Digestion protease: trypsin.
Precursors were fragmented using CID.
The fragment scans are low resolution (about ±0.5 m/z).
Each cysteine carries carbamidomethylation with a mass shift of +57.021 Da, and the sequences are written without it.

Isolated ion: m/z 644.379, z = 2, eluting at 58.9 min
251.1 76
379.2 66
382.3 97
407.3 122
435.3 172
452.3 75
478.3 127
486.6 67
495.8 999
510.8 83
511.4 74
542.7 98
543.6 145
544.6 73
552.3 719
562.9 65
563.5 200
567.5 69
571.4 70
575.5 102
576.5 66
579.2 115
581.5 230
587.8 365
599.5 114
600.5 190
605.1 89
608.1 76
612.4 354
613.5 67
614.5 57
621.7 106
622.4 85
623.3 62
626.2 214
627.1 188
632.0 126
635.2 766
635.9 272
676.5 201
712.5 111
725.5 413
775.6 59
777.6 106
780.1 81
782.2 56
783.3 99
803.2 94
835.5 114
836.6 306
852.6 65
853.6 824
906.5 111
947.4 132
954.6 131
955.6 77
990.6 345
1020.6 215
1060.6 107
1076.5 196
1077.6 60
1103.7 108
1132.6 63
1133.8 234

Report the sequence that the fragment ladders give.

The precursor, m/z 644.379 with charge state 2+, has neutral mass 1286.743 Da.

y ladder (C-terminus first), start = water + proton (19.018):
y ion 382.3: +363.3 = a gap, left open
y ion 511.4: +129.1 = E
y ion 612.4: +101.0 = T
y ion 725.5: +113.1 = L/I
y ion 853.6: +128.1 = K/Q
y ion 990.6: +137.0 = H
y ion 1103.7: +113.1 = L/I
Subtract the last y ion from the whole peptide (MH+): 184.1 = possibly A + L/I, or P + S

b fragments, read from the N-terminus, starting with one proton (1.007):
b ion 435.3: +434.3 = a gap, left open
b ion 563.5: +128.2 = K/Q
b ion 676.5: +113.0 = L/I
b ion 777.6: +101.1 = T
b ion 906.5: +128.9 = E
b ion 1020.6: +114.1 = N
b ion 1133.8: +113.2 = L/I
Taking water and the last b ion from MH+ leaves 135.9 = a gap, left open

What the steps support is {184.1}LH(K/Q)LTENL{135.9}; they leave the rest open. Read L as L or I.

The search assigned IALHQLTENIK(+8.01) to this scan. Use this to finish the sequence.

184.1 Da is IA, whose residues add up to 184.121.
135.9 Da is K(+8.01), whose residues add up to 136.109.
The whole peptide comes to 1286.744 Da, against 1286.743 measured.

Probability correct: 99%
Labelled peaks: y3 (382.3) | y4 (511.4) | y5 (612.4) | y6 (725.5) | y7 (853.6) | y8 (990.6) | y8++ (495.8) | y9 (1103.7) | y9++ (552.3) | y10++ (587.8) | b4 (435.3) | b5 (563.5) | b6 (676.5) | b7 (777.6) | b8 (906.5) | b9 (1020.6) | b10 (1133.8) | b10++ (567.5) | y7-NH3 (836.6) | a4 (407.3) | precursor-H2O++ (635.2) | y5 isotope (613.5)